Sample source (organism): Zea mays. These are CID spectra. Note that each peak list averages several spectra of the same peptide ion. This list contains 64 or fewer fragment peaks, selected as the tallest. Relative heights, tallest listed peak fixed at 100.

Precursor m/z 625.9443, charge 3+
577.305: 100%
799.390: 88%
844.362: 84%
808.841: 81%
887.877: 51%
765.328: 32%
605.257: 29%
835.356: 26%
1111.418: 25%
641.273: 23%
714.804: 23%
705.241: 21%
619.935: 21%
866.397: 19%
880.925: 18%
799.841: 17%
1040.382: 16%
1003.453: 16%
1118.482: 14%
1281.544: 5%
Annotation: y4+ (577.305); y7+ +SSD (866.397); y8+ +H (1003.453); y9+ +D (1118.482); y10+ +Y (1281.544); y10++ (641.273); y11++ +F (714.804); y12++ +T (765.328); y13++ +S (808.841); y14++ +A (844.362); y15++ +S (887.877); y13-H2O++ (799.841); y14-H2O++ (835.356); p-H2O+++ (619.935)
What it could be:
#1 TSASTFYDHSSDPWFK (99%)
PTMs: none
Molecular formula: C86H114N20O28
Monoisotopic mass: 1874.8111 Da
Intensity explained: 72%
Residues whose order the peaks leave open: S10-D12, P13-K16